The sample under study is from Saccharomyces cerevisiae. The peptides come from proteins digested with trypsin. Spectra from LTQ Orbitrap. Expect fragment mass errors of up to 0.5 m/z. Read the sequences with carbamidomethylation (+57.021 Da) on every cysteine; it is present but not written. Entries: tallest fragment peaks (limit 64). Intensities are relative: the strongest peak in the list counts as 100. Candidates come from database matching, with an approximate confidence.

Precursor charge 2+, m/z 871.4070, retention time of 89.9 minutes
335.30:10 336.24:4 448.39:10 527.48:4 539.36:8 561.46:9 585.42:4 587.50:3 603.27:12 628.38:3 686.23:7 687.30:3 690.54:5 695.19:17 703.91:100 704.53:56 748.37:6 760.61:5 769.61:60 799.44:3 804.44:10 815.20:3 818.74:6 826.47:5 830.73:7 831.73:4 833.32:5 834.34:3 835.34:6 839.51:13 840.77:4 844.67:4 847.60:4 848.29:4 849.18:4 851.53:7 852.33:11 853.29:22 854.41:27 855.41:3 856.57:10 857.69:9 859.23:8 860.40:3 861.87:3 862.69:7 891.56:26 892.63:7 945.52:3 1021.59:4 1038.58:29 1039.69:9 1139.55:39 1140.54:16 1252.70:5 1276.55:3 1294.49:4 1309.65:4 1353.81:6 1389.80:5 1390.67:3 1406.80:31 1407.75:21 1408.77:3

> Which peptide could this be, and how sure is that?
GM(+15.99)MPGLTFSNELICR, 0.90; else GMM(+15.99)PGLTFSNELICR, 0.05
The site of the modification is ambiguous.

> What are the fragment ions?
703.91 → y12++
769.61 → y13++
704.53 → b7
1139.55 → y9
1406.80 → y12
1038.58 → y8
891.56 → y7
695.19 → y12-H2O++
1140.54 → y9 isotope
603.27 → b6
448.39 → y3
335.30 → y2
804.44 → y6
561.46 → y4
1039.69 → y8 isotope
851.53 → b8
892.63 → y7 isotope
686.23 → b7-H2O
1252.70 → y10
833.32 → b8-H2O
690.54 → y5
585.42 → b6-H2O
1294.49 → b12
1021.59 → y8-NH3
1309.65 → y11
1276.55 → b12-H2O
834.34 → b8-H2O isotope
687.30 → b7-H2O isotope

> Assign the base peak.
The m/z 703.91 peak is y12++, meaning the last 12 residues (PGLTFSNELICR), charge 2+.

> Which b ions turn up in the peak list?
b6, b7, b8 and b12.

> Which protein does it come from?
Ribonucleoside-diphosphate reductase small chain 1 (RNR2, P09938), residues 257 to 271.